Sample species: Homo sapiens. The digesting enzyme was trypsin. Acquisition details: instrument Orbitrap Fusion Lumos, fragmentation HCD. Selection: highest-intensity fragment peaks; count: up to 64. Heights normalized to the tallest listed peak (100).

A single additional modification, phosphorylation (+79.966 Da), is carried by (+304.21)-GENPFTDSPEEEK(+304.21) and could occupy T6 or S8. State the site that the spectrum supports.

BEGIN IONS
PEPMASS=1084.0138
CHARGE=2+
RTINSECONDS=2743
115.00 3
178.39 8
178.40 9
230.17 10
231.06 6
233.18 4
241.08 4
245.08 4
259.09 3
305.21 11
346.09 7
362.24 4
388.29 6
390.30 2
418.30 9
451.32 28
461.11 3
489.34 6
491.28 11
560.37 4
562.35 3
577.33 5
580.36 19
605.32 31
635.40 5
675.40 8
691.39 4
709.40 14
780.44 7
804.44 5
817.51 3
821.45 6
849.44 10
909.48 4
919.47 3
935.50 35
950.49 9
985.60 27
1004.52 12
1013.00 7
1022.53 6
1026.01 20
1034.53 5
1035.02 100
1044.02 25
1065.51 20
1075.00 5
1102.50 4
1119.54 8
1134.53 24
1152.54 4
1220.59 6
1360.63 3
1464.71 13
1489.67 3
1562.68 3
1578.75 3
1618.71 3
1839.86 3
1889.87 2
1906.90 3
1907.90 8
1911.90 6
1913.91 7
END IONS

The modification is located at S8, i.e. (+304.21)-GENPFTDS(+79.97)PEEEK(+304.21). Fits S8, not T6: b6 at 950.49, b7 at 1065.51 and y6 at 1102.50.

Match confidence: 0.90
Peak annotations: 241.08 EE-H2O internal; 259.09 EE internal; 305.21 tag ion; 362.24 b1; 451.32 y1; 491.28 b2; 562.35 y2-H2O; 577.33 a3; 580.36 y2; 605.32 b3; 691.39 y3-H2O; 709.40 y3; 821.45 a5; 849.44 b5; 935.50 y5; 950.49 b6; 1004.52 y6-H3PO4; 1035.02 parent-H3PO4^2; 1065.51 b7; 1075.00 parent-H2O^2; 1102.50 y6; 1119.54 y7-H3PO4; 1134.53 b8-H3PO4; 1220.59 y8-H3PO4; 1360.63 b10-H3PO4; 1464.71 y10-H3PO4; 1489.67 b11-H3PO4; 1562.68 y10; 1578.75 y11-H3PO4; 1618.71 b12-H3PO4